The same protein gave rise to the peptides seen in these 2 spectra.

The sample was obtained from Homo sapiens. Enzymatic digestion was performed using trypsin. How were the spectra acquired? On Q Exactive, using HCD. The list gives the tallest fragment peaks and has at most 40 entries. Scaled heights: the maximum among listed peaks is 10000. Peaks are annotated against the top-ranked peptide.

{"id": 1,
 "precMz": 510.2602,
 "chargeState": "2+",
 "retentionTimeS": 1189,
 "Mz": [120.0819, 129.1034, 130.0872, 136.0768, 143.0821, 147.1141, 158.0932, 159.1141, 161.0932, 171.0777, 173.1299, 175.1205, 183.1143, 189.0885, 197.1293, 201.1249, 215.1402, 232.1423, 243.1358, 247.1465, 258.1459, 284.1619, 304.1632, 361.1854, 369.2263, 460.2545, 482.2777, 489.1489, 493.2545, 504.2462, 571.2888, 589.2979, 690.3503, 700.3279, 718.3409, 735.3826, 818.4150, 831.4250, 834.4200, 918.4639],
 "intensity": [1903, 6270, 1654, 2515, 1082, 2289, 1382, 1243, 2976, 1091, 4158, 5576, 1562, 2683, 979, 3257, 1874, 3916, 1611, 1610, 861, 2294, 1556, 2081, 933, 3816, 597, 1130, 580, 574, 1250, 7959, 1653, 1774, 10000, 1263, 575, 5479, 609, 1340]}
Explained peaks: [(175.1205, "y_1"), (232.1423, "y_2"), (361.1854, "y_3"), (460.2545, "y_4"), (589.2979, "y_5"), (718.3409, "y_6"), (831.4250, "y_7"), (918.4639, "y_8"), (189.0885, "b_2"), (158.0932, "y_1-NH3"), (571.2888, "y_5-H2O"), (700.3279, "y_6-H2O"), (171.0777, "b_2-H2O"), (284.1619, "b_3-H2O"), (161.0932, "a_2"), (173.1299, "internal SL-CO"), (183.1143, "internal SL-H2O"), (201.1249, "internal SL"), (215.1402, "internal LE-CO"), (243.1358, "internal LE")]
Peptide: TSLEEVEGR
Match probability: 0.99
Other contenders: nothing close

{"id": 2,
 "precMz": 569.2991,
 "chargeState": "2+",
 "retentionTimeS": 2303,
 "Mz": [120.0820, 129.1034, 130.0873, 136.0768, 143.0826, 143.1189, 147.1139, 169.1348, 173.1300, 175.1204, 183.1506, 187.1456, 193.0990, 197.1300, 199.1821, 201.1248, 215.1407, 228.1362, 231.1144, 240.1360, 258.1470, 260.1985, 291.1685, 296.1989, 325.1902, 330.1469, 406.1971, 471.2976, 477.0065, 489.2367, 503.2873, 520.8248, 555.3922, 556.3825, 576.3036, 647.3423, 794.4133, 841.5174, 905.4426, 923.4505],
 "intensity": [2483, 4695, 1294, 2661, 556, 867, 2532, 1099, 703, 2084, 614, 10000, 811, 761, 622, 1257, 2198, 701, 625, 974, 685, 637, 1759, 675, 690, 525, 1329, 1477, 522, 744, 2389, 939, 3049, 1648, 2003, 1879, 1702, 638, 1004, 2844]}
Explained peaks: [(147.1139, "y_1"), (291.1685, "y_3"), (406.1971, "y_4"), (576.3036, "y_6"), (647.3423, "y_7"), (794.4133, "y_8"), (923.4505, "y_9"), (215.1407, "b_2"), (129.1034, "y_1-H2O"), (130.0873, "y_1-NH3"), (905.4426, "y_9-H2O"), (197.1300, "b_2-H2O"), (187.1456, "a_2"), (120.0820, "imm F")]
Peptide: TIEFAGLDGSK
Match probability: 0.99
Other contenders: nothing close

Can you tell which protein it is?
Low-density lipoprotein receptor-related protein 4 (LRP4, O75096).